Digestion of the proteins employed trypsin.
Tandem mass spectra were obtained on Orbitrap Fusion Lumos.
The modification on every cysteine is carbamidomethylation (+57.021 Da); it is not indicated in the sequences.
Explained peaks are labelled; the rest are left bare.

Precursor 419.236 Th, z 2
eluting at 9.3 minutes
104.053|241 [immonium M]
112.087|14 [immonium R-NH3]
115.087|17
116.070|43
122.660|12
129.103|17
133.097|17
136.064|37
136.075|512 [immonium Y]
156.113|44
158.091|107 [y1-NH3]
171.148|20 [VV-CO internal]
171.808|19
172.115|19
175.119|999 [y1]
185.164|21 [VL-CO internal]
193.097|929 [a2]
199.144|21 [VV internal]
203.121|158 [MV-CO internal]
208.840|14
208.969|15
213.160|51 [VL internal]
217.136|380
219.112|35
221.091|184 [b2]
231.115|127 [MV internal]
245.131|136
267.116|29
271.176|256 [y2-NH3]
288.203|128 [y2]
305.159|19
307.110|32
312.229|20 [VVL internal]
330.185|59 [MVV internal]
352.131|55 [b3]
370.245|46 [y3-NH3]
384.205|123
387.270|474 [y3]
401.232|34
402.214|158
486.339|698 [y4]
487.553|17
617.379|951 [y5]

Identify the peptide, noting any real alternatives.
GYMVVLR [firm]

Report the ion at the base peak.
m/z 175.119: y1, the last residue (R), charge 1+.

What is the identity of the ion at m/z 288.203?
Identity of m/z 288.203: y2 - the last 2 residues (LR), charge 1+.

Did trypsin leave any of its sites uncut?
None present.

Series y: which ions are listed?
y1, y2, y3, y4 and y5.